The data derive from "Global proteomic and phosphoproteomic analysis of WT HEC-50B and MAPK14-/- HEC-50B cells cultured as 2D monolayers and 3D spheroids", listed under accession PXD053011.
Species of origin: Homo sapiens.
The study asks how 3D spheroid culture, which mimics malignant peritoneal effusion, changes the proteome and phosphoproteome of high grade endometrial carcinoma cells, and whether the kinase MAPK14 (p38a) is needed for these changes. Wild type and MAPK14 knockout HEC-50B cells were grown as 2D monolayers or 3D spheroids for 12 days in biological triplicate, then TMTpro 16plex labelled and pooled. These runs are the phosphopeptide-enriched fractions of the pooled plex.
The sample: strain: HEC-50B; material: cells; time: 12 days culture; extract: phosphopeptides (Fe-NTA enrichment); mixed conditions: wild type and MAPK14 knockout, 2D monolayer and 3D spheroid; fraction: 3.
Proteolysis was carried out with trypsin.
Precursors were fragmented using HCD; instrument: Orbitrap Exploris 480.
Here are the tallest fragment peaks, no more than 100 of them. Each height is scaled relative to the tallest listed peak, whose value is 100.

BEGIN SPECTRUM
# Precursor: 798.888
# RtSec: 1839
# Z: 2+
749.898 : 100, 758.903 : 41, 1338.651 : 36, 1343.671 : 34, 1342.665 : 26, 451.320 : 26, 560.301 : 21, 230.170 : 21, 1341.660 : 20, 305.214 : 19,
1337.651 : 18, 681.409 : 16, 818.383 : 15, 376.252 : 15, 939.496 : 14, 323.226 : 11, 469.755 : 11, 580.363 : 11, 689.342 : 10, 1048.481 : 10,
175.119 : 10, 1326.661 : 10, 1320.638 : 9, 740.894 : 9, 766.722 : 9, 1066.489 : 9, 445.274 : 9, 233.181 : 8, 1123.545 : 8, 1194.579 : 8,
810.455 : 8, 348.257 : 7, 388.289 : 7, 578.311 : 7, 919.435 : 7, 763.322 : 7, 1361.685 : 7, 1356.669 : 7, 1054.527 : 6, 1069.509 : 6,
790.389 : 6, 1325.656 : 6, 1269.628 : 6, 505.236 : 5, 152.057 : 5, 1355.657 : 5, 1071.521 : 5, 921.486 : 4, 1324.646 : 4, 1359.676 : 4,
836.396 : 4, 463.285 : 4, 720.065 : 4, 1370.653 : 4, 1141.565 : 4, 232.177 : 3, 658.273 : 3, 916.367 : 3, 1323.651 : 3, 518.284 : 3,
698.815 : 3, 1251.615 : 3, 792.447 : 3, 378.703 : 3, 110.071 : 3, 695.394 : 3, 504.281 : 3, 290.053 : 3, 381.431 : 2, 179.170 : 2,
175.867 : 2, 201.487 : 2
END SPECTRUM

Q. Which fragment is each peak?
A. y1 = 451.320, y2 = 580.363, y3 = 681.409, y4 = 810.455, y5 = 939.496, y6 = 1054.527, b1 = 376.252, b3 = 658.273, b5 = 916.367, y4-H2O = 792.447, y5-H2O = 921.486, y7-H3PO4 = 1123.545, b2-H3PO4 = 445.274, b3-H3PO4 = 560.301, b4-H3PO4 = 689.342, b5-H3PO4 = 818.383, b6-H3PO4 = 919.435, b7-H3PO4 = 1048.481, a1 = 348.257, prec-H3PO4^2 = 749.898, tag ion = 305.214

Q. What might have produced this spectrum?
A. (tmtpro)-AS(ph)DEETEK(tmtpro) (99%)

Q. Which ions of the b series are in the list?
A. b1, b3 and b5.

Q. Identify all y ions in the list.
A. y1, y2, y3, y4, y5 and y6.